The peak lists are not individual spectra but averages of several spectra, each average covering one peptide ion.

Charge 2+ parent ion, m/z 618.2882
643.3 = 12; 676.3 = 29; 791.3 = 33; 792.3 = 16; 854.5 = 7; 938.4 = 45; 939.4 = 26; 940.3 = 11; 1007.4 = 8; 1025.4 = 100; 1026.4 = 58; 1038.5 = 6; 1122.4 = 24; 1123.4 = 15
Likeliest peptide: LPSFDEDWAR (99%)
Formula: C56H78N14O18; Monoisotopic mass: 1234.5619 Da; Cleavages seen: 5 of 9; Residues the ladder does not order: E6-R10
Explained peaks:
  1025.4 y8
  1026.4 y8 M+1
  938.4 y7
  791.3 y6
  676.3 y5
  939.4 y7 M+1
  1122.4 y9
  792.3 y6 M+1
  1123.4 y9 M+1
  1007.4 y8-H2O

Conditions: Biological source: Zea mays. Precursor fragmentation: HCD. The fragment scans are low resolution (about ±0.5 m/z).